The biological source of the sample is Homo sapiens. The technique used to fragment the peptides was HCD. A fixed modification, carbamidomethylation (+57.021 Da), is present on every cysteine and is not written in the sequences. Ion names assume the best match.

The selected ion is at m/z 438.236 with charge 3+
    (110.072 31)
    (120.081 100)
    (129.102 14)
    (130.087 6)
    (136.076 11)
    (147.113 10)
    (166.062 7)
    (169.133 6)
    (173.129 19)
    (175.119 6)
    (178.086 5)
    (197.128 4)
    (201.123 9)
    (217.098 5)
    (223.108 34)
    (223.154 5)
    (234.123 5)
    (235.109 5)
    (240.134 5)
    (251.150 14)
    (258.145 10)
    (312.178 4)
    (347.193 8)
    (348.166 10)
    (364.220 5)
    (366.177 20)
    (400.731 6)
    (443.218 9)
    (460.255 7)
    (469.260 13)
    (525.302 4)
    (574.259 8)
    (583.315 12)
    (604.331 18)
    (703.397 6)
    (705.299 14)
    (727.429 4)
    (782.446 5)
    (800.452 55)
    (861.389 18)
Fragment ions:
- 110.072: immonium H
- 120.081: immonium F
- 129.102: y1-H2O
- 130.087: y1-NH3
- 147.113: y1
- 169.133: internal-PV-CO
- 173.129: internal-SL-CO
- 197.128: internal-PV
- 201.123: internal-SL
- 223.154: internal-IH-CO
- 235.109: a2
- 251.150: internal-IH
- 258.145: y2-H2O
- 347.193: y3
- 366.177: internal-DIH
- 400.731: y8++
- 460.255: y9-H2O++
- 469.260: y9++
- 525.302: internal-PVGSLA
- 583.315: y11++
- 604.331: y6
- 703.397: y7
- 782.446: y8-H2O
- 800.452: y8
Top candidate: FDIHPVGSLAEK
Conf.: confident, 99%
Mods: none
Monoisotopic mass: 1311.6823 Da
Matched intensity: 72%
Protein's organism: Homo sapiens
Precursor neutral mass: 1311.686 Da